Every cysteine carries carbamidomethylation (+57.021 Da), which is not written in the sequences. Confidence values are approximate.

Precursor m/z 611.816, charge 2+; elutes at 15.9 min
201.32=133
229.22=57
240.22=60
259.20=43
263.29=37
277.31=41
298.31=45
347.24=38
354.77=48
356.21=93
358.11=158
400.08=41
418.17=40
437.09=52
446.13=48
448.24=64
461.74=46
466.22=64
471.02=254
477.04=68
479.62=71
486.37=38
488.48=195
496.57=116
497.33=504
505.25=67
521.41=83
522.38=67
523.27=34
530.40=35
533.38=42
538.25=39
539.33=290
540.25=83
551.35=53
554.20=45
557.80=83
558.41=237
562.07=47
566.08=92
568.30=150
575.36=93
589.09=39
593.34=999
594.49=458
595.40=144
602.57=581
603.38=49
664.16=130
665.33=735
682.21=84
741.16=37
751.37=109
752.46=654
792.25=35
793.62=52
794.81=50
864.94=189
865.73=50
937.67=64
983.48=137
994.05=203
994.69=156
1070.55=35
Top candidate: DIELSPEAQSK[Label:13C(6)], probability 0.99
Mods: a heavy SILAC label on K11
Theoretical neutral mass: 1221.6184 Da
Intensity explained: 37%
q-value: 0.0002
Fragment assignments: 229.22 (b2) | 240.22 (y2) | 358.11 (b3) | 471.02 (b4) | 551.35 (y5-NH3) | 558.41 (b5) | 568.30 (y5) | 602.57 (precursor-H2O²⁺) | 665.33 (y6) | 752.46 (y7) | 983.48 (b9) | 994.69 (y9) | 1070.55 (b10)

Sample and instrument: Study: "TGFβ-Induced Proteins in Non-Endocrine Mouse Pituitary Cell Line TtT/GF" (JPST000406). Organism(s): Mus musculus. Sample conditions: strain: TtT/GF; material: cultured cells; silac mix: vehicle (light) and TGFβ (heavy); fraction: fraction 1. Peptides were produced with trypsin as the protease. Spectrometer: LTQ Orbitrap. MS2 resolution: low (0.5 m/z tolerance).